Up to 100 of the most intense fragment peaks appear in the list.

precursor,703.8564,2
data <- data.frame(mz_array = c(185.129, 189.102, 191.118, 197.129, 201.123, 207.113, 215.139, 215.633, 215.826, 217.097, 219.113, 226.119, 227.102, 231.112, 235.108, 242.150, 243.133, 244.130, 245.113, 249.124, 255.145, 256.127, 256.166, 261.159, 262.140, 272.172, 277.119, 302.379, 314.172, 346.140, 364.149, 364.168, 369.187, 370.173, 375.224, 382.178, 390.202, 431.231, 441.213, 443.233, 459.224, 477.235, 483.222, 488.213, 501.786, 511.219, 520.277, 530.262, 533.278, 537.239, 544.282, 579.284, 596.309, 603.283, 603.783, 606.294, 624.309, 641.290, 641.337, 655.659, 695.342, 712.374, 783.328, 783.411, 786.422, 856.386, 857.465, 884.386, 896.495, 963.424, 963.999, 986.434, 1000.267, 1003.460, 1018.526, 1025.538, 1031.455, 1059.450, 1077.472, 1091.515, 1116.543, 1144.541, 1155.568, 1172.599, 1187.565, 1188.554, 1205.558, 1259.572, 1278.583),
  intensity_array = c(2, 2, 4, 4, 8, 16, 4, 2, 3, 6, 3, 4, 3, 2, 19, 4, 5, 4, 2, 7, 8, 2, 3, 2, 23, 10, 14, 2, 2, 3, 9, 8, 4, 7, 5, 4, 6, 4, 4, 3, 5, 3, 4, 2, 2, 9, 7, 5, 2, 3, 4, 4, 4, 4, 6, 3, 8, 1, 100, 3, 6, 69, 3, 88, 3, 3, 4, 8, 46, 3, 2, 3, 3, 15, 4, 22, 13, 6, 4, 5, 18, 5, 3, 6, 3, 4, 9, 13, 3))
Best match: FSFELAAPTGNPR [very high]
Monoisotopic mass: 1405.6990 Da | Mass error: -0.5 ppm | Matched intensity: 66% | Bond coverage: 9 of 12 | From protein: Peptide ABC transporter, periplasmic peptide-binding protein, putative (CT1420, Q8KCJ8) | Neutral mass: 1405.698 Da | Order not fixed by the main ion series: F1-S2, G10-N11, P12-R13
Assignments:
* 272.172 = y(2) +PR
* 443.233 = y(4) +GN
* 544.282 = y(5) +T
* 641.337 = y(6) +P
* 712.374 = y(7) +A
* 783.411 = y(8) +A
* 896.495 = y(9) +L
* 1025.538 = y(10) +E
* 1172.599 = y(11) +F
* 235.108 = b(2) +FS
* 382.178 = b(3) +F
* 511.219 = b(4) +E
* 624.309 = b(5) +L
* 695.342 = b(6) +A
* 255.145 = y(2)-NH3
* 369.187 = y(3)-NH3
* 217.097 = b(2)-H2O
* 364.168 = b(3)-H2O
* 606.294 = b(5)-H2O
* 207.113 = a(2)
* 483.222 = a(4)
* 596.309 = a(5)
* 185.129 = LA internal
* 215.139 = EL-CO internal
* 243.133 = EL internal
* 249.124 = FE-CO internal
* 256.127 = PTG internal
* 256.166 = LAA internal
* 277.119 = FE internal
* 314.172 = ELA internal
* 346.140 = SFE-H2O internal
* 364.149 = SFE internal
* 370.173 = PTGN internal
* 390.202 = FEL internal
* 477.235 = SFEL internal

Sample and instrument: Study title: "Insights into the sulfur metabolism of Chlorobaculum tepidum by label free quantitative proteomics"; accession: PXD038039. Sample origin: Chlorobaculum tepidum TLS. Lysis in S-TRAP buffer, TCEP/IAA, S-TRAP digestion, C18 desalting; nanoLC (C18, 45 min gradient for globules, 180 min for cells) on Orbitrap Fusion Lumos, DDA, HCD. The protease used was trypsin. The data were collected using HCD fragmentation.